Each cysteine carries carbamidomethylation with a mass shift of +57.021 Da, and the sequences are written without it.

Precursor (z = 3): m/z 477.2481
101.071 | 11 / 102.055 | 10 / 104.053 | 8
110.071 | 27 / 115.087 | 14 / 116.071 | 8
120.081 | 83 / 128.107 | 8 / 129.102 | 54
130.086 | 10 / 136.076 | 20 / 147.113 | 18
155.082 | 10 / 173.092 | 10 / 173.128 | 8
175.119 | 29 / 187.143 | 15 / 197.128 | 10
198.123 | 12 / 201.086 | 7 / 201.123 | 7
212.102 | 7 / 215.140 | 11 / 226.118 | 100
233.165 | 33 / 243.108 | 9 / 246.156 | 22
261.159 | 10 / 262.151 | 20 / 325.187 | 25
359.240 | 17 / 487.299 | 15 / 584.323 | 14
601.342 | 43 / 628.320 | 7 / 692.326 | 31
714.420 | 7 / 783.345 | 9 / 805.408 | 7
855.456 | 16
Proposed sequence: LTAEDDALNQIAR
Posterior probability: 99%
Runners-up: none close
PTMs: none
Molecular formula: C59H100N18O23
Error: +1.1 ppm
Bonds covered: 7 of 12
Neutral mass: 1428.722 Da
Assignments: 101.071: immonium Q; 102.055: immonium E; 175.119: y1; 187.143: a2; 197.128: b2-H2O; 215.140: b2; 246.156: y2; 359.240: y3; 487.299: y4; 601.342: y5; 714.420: y6

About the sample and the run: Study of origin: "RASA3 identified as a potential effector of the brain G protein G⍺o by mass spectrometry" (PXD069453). The sample derives from Mus musculus. Recorded for this sample: material: whole brain lysate immunoprecipitate; treatment: anti-Gαo IP, GDP; dose: 100 µM nucleotide; extract: gel plug in-gel tryptic digest. The proteins were cleaved with trypsin. The mass spectrometer was Q Exactive Plus.